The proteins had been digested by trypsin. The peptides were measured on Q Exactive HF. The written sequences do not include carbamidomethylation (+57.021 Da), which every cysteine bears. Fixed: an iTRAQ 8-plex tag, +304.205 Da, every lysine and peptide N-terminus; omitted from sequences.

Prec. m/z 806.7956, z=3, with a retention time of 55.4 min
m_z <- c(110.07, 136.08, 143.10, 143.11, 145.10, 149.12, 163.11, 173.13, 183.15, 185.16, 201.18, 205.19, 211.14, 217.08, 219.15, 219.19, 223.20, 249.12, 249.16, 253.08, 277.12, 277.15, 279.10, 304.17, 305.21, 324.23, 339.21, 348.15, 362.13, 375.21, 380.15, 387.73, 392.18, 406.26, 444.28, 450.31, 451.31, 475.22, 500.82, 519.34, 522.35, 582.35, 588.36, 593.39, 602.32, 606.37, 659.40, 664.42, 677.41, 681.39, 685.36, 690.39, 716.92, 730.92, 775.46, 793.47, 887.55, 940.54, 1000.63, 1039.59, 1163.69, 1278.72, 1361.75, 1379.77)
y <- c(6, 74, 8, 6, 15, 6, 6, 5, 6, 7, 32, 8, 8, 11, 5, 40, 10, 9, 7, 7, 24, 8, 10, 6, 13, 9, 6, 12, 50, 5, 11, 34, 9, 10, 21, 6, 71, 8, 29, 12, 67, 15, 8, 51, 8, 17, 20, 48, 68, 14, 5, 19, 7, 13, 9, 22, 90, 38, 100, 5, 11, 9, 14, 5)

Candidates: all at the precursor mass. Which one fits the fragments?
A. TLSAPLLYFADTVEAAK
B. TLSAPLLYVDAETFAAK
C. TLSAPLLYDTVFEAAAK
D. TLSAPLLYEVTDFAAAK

C: TLSAPLLYDTVFEAAAK. b and y ions matched: 10 for A, 10 for B, 16 for C and 11 for D.

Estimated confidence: high
Matched peaks:
136.08	Y immonium
183.15	internal-PL-CO
211.14	internal-PL
217.08	internal-DT
249.12	internal-FE-CO
249.16	internal-LY-CO
277.12	internal-FE
277.15	internal-LY
279.10	internal-YD
305.21	whole tag
324.23	internal-PLL
348.15	internal-FEA
392.18	internal-LYD
406.26	b1+
451.31	y1+
519.34	b2+
522.35	y2+
588.36	b3-H2O+
593.39	y3+
602.32	internal-PLLYD
606.37	b3+
659.40	b4-H2O+
664.42	y4+
677.41	b4+
775.46	y5-H2O+
793.47	y5+
887.55	b6+
940.54	y6+
1000.63	b7+
1039.59	y7+
1163.69	b8+
1278.72	b9+
1361.75	b10-H2O+
1379.77	b10+